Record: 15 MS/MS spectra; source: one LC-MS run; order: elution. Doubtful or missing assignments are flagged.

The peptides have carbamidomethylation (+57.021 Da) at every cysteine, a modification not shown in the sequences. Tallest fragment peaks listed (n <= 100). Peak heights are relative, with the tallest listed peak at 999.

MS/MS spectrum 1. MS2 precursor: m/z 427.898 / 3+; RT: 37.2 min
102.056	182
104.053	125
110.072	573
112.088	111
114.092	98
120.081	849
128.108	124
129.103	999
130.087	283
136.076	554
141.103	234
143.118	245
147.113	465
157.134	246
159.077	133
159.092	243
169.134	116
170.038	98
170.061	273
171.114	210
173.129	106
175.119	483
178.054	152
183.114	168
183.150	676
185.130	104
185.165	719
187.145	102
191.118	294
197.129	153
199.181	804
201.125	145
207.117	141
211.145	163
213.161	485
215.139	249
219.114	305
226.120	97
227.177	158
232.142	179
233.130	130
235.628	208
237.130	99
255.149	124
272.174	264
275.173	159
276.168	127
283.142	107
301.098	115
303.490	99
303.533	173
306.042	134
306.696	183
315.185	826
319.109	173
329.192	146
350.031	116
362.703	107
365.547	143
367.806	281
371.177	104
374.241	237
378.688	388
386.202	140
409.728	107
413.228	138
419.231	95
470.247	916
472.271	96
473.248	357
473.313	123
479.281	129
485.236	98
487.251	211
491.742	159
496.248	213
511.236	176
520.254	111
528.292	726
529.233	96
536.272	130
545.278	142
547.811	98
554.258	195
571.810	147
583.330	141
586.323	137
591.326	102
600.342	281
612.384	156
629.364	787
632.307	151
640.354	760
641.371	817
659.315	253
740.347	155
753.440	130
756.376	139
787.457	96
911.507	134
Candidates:
1) PLCGTIGIGHTR 99%
Elemental formula: C54H92N18O16S
Identified fragments:
110.07  immonium H
112.09  immonium R-NH3
175.12  y1
183.15  a2
207.12  y3^2+
211.15  b2
235.63  y4^2+
276.17  y2
301.10  CGT-H2O internal
319.11  CGT internal
371.18  b3
413.23  y3
419.23  y8-NH3^2+
470.25  y4
511.24  b5-H2O
536.27  y10^2+
545.28  b11-H2O^2+
583.33  y5
640.35  y6
753.44  y7
911.51  y9

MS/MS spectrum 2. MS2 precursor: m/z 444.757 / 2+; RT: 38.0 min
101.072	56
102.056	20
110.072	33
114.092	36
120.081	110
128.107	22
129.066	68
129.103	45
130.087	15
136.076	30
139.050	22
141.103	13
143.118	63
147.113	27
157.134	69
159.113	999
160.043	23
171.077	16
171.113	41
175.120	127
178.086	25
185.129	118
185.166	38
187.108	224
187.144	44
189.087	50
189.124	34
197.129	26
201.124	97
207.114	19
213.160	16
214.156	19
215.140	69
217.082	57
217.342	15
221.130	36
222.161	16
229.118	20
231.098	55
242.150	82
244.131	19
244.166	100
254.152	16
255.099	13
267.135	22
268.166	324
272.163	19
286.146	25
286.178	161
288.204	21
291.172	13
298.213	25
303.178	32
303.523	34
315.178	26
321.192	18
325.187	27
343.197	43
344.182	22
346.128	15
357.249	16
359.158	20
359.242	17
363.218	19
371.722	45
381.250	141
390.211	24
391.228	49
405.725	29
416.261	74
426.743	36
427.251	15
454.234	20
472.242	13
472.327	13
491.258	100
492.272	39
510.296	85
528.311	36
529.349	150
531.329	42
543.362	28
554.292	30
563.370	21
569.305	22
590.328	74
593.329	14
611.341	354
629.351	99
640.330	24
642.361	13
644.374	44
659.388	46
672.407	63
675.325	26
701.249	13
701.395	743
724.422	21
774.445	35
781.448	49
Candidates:
1) SVGDIIQR isolated at M+1 99%
Elemental formula: C37H66N12O13
Identified fragments:
101.07  immonium Q
159.11  a2
175.12  y1
187.11  b2
244.13  b3
303.18  y2
359.16  b4
416.26  y3
454.23  b5-H2O
472.24  b5
529.35  y4
644.37  y5
701.40  y6

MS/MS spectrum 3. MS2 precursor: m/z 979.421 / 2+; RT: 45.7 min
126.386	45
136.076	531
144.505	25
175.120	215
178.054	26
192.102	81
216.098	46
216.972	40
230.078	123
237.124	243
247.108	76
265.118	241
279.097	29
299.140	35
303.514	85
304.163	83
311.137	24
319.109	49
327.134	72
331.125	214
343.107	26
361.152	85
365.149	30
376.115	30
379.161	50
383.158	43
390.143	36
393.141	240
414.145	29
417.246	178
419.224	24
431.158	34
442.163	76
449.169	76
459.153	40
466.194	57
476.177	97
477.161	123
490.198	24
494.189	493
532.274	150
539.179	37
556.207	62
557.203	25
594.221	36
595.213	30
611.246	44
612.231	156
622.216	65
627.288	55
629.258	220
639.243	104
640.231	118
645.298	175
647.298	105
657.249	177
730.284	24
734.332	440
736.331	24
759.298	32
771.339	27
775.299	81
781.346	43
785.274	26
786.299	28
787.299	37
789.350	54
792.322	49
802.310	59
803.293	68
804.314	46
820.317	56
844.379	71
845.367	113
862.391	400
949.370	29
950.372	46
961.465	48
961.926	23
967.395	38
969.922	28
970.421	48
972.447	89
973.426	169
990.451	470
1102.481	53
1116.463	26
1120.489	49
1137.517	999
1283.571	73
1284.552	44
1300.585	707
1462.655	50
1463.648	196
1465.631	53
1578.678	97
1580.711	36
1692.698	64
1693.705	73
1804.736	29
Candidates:
1) YTNDYYFQQSDDLER isolated at M+1 99%
Elemental formula: C86H117N21O32
Identified fragments:
136.08  immonium Y
175.12  y1
216.10  TN internal
230.08  ND internal
237.12  a2
247.11  b2-H2O
265.12  b2
279.10  DY internal
299.14  YY-CO internal
304.16  y2
311.14  YF internal
327.13  YY internal
331.13  TND internal
361.15  b3-H2O
379.16  b3
393.14  NDY internal
417.25  y3
442.16  DYY internal
466.19  a4
476.18  b4-H2O
477.16  b4-NH3
494.19  b4
532.27  y4
556.21  NDYY internal
629.26  a5
639.24  b5-H2O
640.23  b5-NH3
647.30  y5
657.25  b5
734.33  y6
792.32  a6
802.31  b6-H2O
803.29  b6-NH3
820.32  b6
844.38  y7-H2O
845.37  y7-NH3
862.39  y7
949.37  b7-H2O
950.37  b7-H2O M+1
972.45  y8-H2O
973.43  y8-NH3
990.45  y8
1120.49  y9-NH3
1137.52  y9
1300.59  y10
1463.65  y11
1578.68  y12

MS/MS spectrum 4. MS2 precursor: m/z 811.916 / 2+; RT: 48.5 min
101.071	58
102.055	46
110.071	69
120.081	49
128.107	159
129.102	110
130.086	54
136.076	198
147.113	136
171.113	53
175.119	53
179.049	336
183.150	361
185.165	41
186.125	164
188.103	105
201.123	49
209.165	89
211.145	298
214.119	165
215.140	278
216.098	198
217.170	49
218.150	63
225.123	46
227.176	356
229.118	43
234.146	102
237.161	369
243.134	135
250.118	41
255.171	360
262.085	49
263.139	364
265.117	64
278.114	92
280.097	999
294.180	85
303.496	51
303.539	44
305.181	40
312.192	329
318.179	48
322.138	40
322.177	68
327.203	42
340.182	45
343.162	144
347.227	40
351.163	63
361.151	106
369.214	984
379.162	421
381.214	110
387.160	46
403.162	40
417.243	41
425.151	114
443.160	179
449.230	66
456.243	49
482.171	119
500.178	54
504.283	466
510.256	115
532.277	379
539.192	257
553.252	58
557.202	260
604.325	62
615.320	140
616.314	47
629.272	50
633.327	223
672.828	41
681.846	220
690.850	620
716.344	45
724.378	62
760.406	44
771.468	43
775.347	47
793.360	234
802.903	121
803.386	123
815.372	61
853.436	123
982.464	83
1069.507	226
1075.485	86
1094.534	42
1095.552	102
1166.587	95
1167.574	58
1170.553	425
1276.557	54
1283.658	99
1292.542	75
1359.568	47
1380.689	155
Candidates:
1) ELPLTSEE(me)TVEYAK 65%
2) ELPLTSEETVE(me)YAK 5%
3) anything else 30%
Too few site-determining ions to place the modification firmly.
Identified fragments, assuming the first:
102.06  a1
129.10  y1-H2O
130.09  y1-NH3
136.08  immonium Y
147.11  y1
201.12  y2-NH3
215.14  a2
218.15  y2
225.12  b2-H2O
243.13  b2
312.19  a3
322.18  b3-H2O
340.18  b3
381.21  y3
510.26  y4
681.85  y12-H2O^2+
690.85  y12^2+
802.90  p-H2O^2+
853.44  y7
982.46  y8
1069.51  y9
1095.55  b10-H2O
1170.55  y10
1380.69  y12

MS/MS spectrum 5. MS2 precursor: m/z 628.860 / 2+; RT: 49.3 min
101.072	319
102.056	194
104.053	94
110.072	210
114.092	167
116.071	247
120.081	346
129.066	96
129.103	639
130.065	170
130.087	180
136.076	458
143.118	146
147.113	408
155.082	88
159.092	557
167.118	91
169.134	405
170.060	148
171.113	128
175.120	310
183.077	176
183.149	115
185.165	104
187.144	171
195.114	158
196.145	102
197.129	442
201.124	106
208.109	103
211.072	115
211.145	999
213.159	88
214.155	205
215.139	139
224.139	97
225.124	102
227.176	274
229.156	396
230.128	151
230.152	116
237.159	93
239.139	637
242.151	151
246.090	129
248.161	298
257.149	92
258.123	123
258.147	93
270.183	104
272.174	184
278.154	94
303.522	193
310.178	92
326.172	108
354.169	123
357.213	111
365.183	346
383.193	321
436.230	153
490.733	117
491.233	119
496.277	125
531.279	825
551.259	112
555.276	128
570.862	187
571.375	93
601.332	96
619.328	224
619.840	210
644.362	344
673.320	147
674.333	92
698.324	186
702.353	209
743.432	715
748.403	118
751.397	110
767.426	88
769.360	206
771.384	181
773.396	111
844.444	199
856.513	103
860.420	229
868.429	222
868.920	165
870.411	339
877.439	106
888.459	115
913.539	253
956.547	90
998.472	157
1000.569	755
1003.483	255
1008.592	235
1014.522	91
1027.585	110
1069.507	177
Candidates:
1) (ac)-TLSGIVLPDTAK 85%
2) anything else 15%
Elemental formula: C56H97N13O19
Identified fragments:
116.07  a1
129.10  y1-H2O
130.09  y1-NH3
147.11  y1
201.12  y2-NH3
229.16  a2
239.14  b2-H2O
257.15  b2
258.15  LSG internal
270.18  GIV internal
326.17  b3-H2O
357.21  SGIV internal
383.19  b4-H2O
496.28  b5-H2O
531.28  y5
644.36  y6
743.43  y7
856.51  y8
913.54  y9
1000.57  y10

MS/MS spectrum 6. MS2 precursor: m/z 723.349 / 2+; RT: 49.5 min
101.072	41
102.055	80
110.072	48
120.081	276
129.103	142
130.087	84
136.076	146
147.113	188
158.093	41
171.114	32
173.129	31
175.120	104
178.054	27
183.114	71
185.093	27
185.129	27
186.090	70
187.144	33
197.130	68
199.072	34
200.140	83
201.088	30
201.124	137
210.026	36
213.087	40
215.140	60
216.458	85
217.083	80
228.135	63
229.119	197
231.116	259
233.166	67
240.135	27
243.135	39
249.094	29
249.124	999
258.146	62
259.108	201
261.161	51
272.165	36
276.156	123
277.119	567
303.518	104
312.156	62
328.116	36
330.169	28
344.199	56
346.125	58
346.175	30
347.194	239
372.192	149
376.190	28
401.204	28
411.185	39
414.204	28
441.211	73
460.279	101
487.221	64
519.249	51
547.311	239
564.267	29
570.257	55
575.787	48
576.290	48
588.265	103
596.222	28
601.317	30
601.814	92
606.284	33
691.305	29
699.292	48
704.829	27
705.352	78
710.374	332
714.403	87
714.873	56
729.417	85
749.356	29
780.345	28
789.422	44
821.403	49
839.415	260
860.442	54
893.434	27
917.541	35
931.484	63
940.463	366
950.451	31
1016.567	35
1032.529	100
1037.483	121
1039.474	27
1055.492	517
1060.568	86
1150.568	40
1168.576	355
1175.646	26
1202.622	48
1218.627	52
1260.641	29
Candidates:
1) EFLDTEYSLAEK isolated at M+1 99%
Elemental formula: C65H97N13O24
Identified fragments:
102.06  a1
120.08  immonium F
129.10  y1-H2O
130.09  y1-NH3
136.08  immonium Y
147.11  y1
173.13  SL-CO internal
183.11  SL-H2O internal
185.13  LA internal
199.07  DT-H2O internal
201.09  AE internal
201.12  SL internal
217.08  DT internal
229.12  LD internal
233.17  FL-CO internal
249.12  a2
258.15  y2-H2O
259.11  b2-H2O
261.16  FL internal
276.16  y2
277.12  b2
328.12  DTE-H2O internal
330.17  y3-NH3
346.13  DTE internal
347.19  y3
372.19  b3-H2O
376.19  FLD internal
401.20  SLAE internal
460.28  y4
487.22  b4-H2O
519.25  y9-H2O^2+
547.31  y5
575.79  y10-H2O^2+
576.29  y10-H2O^2+ M+1
588.27  b5-H2O
606.28  b5
710.37  y6
821.40  y7-H2O
839.42  y7
940.46  y8
1037.48  y9-H2O
1055.49  y9
1150.57  y10-H2O
1168.58  y10

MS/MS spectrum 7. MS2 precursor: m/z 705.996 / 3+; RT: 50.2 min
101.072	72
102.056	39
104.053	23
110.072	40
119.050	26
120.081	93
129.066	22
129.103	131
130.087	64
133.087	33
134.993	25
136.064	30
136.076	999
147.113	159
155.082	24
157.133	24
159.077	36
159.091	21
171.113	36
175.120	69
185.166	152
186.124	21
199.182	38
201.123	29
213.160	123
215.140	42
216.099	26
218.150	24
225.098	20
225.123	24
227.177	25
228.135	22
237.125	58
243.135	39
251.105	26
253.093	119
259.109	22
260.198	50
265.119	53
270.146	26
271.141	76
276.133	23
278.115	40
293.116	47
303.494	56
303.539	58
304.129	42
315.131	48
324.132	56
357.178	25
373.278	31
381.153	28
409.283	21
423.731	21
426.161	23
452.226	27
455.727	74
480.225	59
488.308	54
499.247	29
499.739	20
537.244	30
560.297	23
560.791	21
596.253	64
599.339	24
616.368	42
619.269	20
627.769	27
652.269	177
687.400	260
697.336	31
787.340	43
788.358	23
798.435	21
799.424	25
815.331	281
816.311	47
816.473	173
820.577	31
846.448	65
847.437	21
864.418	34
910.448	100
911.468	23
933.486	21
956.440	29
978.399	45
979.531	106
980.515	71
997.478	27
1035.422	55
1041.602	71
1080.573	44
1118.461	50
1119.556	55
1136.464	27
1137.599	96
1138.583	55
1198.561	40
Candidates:
1) DHAGVGDYYGTYEAQDLLK isolated at M+1 99%
Elemental formula: C94H135N23O33
Identified fragments:
101.07  immonium Q
102.06  immonium E
110.07  immonium H
129.07  AG internal
129.10  y1-H2O
130.09  y1-NH3
136.08  immonium Y
147.11  y1
159.08  GT internal
199.18  LL-CO internal
225.10  a2
227.18  LL internal
228.14  AGV internal
237.13  TY-CO internal
253.09  b2
260.20  y2
265.12  TY internal
293.12  YE internal
315.13  AQD internal
324.13  b3
357.18  QDL internal
373.28  y3
381.15  b4
452.23  a5
480.23  b5
488.31  y4
537.24  b6
560.30  y10-H2O^2+
560.79  y10-NH3^2+
599.34  y5-NH3
616.37  y5
652.27  b7
687.40  y6
787.34  a8
798.44  y7-H2O
799.42  y7-NH3
815.33  b8
978.40  b9
1035.42  b10
1080.57  y9
1118.46  b11-H2O
1119.56  y10-H2O
1136.46  b11
1137.60  y10

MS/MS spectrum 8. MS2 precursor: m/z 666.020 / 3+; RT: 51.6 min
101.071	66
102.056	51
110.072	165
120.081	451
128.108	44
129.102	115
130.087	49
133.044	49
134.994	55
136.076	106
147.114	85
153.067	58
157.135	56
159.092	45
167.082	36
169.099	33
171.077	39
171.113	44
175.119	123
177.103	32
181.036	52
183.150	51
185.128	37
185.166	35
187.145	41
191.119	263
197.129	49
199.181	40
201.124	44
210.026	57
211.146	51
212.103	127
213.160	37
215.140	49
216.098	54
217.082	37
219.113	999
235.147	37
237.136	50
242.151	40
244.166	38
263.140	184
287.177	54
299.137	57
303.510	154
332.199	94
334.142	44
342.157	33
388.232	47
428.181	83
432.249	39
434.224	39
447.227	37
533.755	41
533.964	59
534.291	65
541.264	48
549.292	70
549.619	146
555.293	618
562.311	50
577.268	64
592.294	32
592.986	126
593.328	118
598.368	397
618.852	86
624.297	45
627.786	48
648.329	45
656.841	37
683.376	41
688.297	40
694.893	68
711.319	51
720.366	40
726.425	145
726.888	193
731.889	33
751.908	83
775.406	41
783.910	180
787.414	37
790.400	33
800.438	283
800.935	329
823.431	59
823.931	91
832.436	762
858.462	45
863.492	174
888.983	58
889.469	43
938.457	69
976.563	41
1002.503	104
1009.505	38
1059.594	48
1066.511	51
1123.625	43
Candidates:
1) FALPNSEIM(ox)IHQPLGGVR isolated at M+1 99%
Elemental formula: C89H143N25O25S
Identified fragments:
101.07  immonium Q
102.06  immonium E
110.07  immonium H
120.08  immonium F
157.14  AL-CO internal
171.11  LG internal
175.12  y1
183.15  LP-CO internal
185.13  AL internal
191.12  a2
211.15  LP internal
212.10  PN internal
217.08  SE internal
219.11  b2
299.14  PNS internal
332.20  b3
388.23  y4
428.18  PNSE internal
432.25  y8^2+
541.26  PNSEI internal
555.29  y15^3+
562.31  y10^2+
592.99  y16^3+
598.37  y6
618.85  y11^2+
683.38  y12^2+
688.30  PNSEIM(ox) internal
694.89  y13-CH4SO^2+
726.43  y7
726.89  y13^2+
751.91  y14-CH4SO^2+
775.41  y14-NH3^2+
783.91  y14^2+
800.44  y15-CH4SO^2+
800.94  y15-CH4SO^2+ M+1
823.43  y15-H2O^2+
823.93  b15-H2O^2+
832.44  y15^2+
863.49  y8
888.98  y16^2+
976.56  y9
1123.63  y10

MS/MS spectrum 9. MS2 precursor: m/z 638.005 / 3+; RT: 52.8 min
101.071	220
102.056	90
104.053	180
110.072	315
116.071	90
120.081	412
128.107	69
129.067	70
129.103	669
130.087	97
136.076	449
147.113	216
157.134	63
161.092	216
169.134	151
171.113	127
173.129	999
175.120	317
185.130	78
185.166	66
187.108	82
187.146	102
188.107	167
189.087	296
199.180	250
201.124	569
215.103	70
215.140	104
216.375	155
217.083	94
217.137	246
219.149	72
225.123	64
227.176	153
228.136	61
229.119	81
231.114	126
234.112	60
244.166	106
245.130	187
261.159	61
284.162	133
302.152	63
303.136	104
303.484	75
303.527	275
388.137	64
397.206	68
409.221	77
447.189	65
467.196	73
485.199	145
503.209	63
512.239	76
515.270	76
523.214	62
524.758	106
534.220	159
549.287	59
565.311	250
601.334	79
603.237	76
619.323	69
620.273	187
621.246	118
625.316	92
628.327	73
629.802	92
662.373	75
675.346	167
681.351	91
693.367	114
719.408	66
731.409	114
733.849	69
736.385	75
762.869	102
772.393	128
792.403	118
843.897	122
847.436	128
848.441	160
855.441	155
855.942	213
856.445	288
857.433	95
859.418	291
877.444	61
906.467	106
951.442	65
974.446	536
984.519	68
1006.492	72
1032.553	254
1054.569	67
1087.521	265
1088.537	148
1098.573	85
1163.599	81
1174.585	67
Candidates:
1) TVFTIHNLQYQGVFSR isolated at M+2 70%
2) anything else 30%
Identified fragments:
101.07  immonium Q
110.07  immonium H
120.08  immonium F
136.08  immonium Y
173.13  a2
175.12  y1
201.12  b2
409.22  y3
549.29  y9^2+
565.31  y5
693.37  y6
855.44  y14^2+
855.94  y14^2+ M+1
856.45  y7
1054.57  b9

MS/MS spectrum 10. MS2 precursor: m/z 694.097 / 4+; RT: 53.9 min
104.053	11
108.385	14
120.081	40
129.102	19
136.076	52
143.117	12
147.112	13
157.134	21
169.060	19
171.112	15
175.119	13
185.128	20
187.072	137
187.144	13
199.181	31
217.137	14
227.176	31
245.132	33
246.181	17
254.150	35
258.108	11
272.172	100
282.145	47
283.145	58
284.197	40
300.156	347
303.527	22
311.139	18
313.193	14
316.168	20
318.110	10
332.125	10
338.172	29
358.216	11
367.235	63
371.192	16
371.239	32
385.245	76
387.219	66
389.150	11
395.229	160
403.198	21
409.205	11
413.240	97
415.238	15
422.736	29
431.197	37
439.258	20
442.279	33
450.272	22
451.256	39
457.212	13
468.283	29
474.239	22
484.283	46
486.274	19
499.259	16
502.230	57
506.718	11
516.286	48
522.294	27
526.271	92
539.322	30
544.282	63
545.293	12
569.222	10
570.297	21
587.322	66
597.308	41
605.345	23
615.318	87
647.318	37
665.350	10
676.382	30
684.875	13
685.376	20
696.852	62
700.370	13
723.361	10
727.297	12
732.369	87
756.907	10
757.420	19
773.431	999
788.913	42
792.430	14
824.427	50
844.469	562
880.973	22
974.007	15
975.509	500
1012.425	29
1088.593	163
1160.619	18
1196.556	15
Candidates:
1) FYEETGVDALAIAVGTAHGM(ox)YKGEVK isolated at M+1 85%
2) anything else 15%
Elemental formula: C124H190N30O40S
Identified fragments:
104.05  immonium M
120.08  immonium F
129.10  y1-H2O
136.08  immonium Y
147.11  y1
246.18  y2
283.15  a2
311.14  b2
526.27  y15^3+
569.22  b4
615.32  y12-CH4SO^2+
647.32  y12^2+
696.85  y13^2+
700.37  y14-CH4SO^2+
723.36  y14-H2O^2+
727.30  b6
732.37  y14^2+
756.91  y15-CH4SO^2+
788.91  y15^2+
792.43  y16-CH4SO^2+
824.43  y16^2+
880.97  y17^2+
974.01  y19^2+
1012.43  b9
1196.56  b11

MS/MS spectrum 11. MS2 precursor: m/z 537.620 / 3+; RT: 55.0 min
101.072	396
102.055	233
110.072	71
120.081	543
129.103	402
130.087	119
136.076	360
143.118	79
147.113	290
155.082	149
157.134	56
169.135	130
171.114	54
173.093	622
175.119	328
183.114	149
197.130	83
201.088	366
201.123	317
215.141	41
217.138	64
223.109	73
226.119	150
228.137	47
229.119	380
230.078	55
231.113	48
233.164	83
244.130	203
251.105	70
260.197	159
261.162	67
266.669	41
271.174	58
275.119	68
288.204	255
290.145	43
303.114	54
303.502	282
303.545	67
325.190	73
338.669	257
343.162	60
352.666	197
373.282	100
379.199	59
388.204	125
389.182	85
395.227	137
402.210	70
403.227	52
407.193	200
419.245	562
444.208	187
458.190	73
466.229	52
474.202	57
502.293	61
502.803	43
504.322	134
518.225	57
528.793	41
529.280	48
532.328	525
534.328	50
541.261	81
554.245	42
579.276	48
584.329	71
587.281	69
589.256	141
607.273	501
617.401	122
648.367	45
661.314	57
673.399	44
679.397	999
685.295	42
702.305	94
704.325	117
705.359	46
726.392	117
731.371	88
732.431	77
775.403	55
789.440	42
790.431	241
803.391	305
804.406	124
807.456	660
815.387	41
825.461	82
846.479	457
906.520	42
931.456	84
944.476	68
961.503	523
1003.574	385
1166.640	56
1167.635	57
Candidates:
1) AEDKYPVQFLMIR isolated at M+1 99%
Elemental formula: C74H116N18O20S
Identified fragments:
101.07  immonium Q
102.06  immonium E
120.08  immonium F
136.08  immonium Y
169.14  PV-CO internal
173.09  a2
175.12  y1
197.13  PV internal
201.09  b2
228.14  VQ internal
233.16  FL-CO internal
244.13  DK internal
261.16  FL internal
266.67  y4^2+
271.17  y2-NH3
288.20  y2
325.19  PVQ internal
352.67  b6^2+
407.19  DKY internal
419.25  y3
444.21  b4
466.23  b8^2+
502.29  y8^2+
532.33  y4
579.28  a5
589.26  b5-H2O
607.27  b5
679.40  y5
704.33  b6
775.40  a7
790.43  y6-NH3
803.39  b7
807.46  y6
906.52  y7
931.46  b8
1003.57  y8
1166.64  y9
1167.64  y9 M+1

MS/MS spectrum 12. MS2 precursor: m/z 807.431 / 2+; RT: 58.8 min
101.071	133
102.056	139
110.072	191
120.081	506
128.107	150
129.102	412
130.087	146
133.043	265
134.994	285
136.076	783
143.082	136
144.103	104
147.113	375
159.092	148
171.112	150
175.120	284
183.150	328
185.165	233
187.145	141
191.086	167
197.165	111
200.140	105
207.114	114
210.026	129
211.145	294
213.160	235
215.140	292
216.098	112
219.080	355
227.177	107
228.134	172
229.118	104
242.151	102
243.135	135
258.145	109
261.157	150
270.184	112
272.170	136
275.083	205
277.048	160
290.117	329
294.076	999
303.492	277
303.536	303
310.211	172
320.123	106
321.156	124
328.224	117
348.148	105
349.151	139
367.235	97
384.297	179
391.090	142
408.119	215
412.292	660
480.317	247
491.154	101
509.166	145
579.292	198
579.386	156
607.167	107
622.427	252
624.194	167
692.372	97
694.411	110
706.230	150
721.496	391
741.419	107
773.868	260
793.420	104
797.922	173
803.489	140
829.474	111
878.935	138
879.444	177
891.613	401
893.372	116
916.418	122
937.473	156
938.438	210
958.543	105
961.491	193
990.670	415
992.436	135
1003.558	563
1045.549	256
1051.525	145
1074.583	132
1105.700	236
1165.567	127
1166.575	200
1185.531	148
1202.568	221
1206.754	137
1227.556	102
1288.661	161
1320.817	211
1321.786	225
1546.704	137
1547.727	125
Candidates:
1) KLGIPIVGIVDTNCD 99%
Elemental formula: C70H120N18O23S
Identified fragments:
133.04  immonium C(cam)
294.08  y2
310.21  PIV internal
367.24  PIVG internal
384.30  a4
391.09  y3-NH3
408.12  y3
412.29  b4
480.32  PIVGI internal
491.15  y4-H2O
509.17  y4
579.39  PIVGIV internal
607.17  y5-NH3
622.43  b6
624.19  y5
706.23  y6-NH3
721.50  b7
891.61  b9
893.37  y8
990.67  b10
992.44  y9
1105.70  b11
1185.53  y11-NH3
1202.57  y11
1206.75  b12

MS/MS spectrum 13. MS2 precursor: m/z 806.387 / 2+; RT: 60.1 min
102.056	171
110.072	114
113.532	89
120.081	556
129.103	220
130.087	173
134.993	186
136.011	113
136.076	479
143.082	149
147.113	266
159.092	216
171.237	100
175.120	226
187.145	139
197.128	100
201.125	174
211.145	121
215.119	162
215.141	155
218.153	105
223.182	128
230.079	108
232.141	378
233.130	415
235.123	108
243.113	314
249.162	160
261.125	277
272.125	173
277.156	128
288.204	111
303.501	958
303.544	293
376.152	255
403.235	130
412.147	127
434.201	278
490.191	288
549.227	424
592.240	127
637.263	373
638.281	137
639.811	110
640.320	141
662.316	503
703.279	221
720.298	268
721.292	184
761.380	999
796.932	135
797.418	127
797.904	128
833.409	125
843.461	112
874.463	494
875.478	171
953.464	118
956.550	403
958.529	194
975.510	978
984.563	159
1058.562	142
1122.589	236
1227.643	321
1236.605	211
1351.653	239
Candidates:
1) (ac)-AFDNFTIVIDSDGR 85%
2) anything else 15%
Elemental formula: C71H106N18O25
Identified fragments:
120.08  immonium F
175.12  y1
187.15  TI-CO internal
197.13  TI-H2O internal
215.14  TI internal
230.08  DN internal
232.14  y2
233.13  a2
243.11  b2-H2O
261.13  b2
376.15  b3
434.20  y4
490.19  b4
549.23  y5
637.26  b5
662.32  y6
720.30  b6-H2O
721.29  b6-NH3
761.38  y7
874.46  y8
975.51  y9
1122.59  y10
1351.65  y12

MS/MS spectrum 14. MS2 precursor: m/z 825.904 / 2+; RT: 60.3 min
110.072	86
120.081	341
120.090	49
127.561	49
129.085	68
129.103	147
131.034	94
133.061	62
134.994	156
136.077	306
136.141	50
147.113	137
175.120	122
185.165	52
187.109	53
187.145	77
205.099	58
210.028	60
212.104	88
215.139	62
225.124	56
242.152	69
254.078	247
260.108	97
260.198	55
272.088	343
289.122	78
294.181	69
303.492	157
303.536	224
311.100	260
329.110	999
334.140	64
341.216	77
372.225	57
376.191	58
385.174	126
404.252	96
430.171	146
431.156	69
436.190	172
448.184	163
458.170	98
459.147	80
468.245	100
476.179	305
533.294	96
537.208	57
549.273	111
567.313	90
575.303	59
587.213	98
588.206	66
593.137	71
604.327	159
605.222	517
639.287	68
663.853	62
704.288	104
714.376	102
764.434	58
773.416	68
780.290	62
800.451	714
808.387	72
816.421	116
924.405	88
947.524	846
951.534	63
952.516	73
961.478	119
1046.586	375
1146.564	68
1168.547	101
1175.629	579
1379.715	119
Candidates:
1) (ac)-NDGFEVFPVAEAVSK 70%
2) anything else 30%
Identified fragments:
120.08  immonium F
129.10  y1-H2O
147.11  y1
187.11  VS internal
205.10  GF internal
254.08  b2-H2O
272.09  b2
311.10  b3-H2O
329.11  b3
334.14  GFE internal
404.25  y4
448.18  a4
458.17  b4-H2O
459.15  b4-NH3
468.25  PVAEA internal
476.18  b4
533.29  y5
567.31  PVAEAV internal
587.21  b5-H2O
604.33  y6
605.22  b5
704.29  b6
800.45  y8
947.52  y9
1046.59  y10
1175.63  y11
1379.72  y13

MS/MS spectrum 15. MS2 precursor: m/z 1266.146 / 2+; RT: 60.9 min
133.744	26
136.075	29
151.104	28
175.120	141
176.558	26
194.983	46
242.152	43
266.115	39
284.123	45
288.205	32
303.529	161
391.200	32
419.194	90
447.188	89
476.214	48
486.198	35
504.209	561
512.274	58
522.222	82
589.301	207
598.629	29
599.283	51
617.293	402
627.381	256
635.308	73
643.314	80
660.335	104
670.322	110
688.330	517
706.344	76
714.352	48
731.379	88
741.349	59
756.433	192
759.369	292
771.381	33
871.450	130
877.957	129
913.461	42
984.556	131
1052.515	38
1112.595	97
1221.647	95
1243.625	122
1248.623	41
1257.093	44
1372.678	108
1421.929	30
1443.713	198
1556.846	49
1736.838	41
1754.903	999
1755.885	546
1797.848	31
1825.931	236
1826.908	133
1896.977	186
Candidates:
1) (ac)-TTGYGIAAPTLAEMQLDEPELIR 30%
2) anything else 70%
Identified fragments:
136.08  immonium Y
175.12  y1
242.15  QL internal
284.12  b3-H2O
288.21  y2
391.20  GYGI internal
447.19  b4-H2O
504.21  b5-H2O
512.27  PTLAE internal
522.22  b5
617.29  b6-H2O
627.38  y5
635.31  b6
643.31  PTLAEM internal
688.33  b7-H2O
706.34  b7
756.43  y6
759.37  b8-H2O
871.45  y7
877.96  y15^2+
913.46  y16^2+
1112.60  y9
1243.63  y10
1372.68  y11
1443.71  y12
1754.90  y15
1825.93  y16
1896.98  y17

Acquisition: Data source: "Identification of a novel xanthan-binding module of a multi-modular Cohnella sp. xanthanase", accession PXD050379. The sample was taken from Cohnella sp. The sample: strain: 56 VKM B-36720; genome: JAZDQE000000000; material: culture supernatant (secretome); extract: in-gel tryptic digest. Protein cleavage by trypsin. Instrument: Q Exactive HF (fragmentation by HCD).